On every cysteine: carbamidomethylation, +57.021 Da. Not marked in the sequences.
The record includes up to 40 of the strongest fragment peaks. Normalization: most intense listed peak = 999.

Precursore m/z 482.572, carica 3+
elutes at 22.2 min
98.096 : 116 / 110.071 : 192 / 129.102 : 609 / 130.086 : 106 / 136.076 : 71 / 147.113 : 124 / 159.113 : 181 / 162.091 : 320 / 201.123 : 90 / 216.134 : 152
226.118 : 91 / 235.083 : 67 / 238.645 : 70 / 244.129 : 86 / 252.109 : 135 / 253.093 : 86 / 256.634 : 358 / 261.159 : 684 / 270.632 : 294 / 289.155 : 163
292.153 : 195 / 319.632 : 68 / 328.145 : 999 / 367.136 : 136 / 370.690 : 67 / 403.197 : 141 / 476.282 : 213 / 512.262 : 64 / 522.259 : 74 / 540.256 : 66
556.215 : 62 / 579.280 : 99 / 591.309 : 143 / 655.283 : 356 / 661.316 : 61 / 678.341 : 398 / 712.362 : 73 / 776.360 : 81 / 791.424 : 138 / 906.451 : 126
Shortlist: {"[Delta:H(2)C(2)]-VYNHDLSDSKNK": "90%"}
Theoretical neutral mass: 1444.6947 Da; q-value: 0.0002; Precursor neutral mass: 1444.694 Da
Peaks accounted for:
147.113,y1
261.159,y2
476.282,y4
238.645,y4++
591.309,y5
678.341,y6
791.424,y7
906.451,y8
522.259,y9++
579.280,y10++
289.155,b2
403.197,b3
540.256,b4
270.632,b4++
655.283,b5
328.145,b5++
129.102,y1-H2O
130.086,y1-NH3
244.129,y2-NH3
661.316,y6-NH3
319.632,b5-NH3++
98.096,a1
512.262,a4
201.123,int. LS
216.134,int. SK
252.109,int. NH
253.093,int. HD
367.136,int. NHD
110.071,Imm-H
136.076,Imm-Y

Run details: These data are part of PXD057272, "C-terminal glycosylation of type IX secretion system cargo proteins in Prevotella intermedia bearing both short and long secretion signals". The analysed material came from Prevotella intermedia ATCC 25611 = DSM 20706. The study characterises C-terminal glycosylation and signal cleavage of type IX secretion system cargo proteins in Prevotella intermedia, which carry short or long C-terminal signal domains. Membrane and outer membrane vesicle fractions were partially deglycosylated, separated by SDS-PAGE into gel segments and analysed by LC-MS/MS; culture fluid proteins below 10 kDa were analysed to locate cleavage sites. Sample details: strain: ATCC 25611; medium: brain-heart infusion and tryptic soy broth with hemin, vitamin K and cysteine; time: 24 h growth. Protease: trypsin. Measured on Orbitrap Fusion Lumos.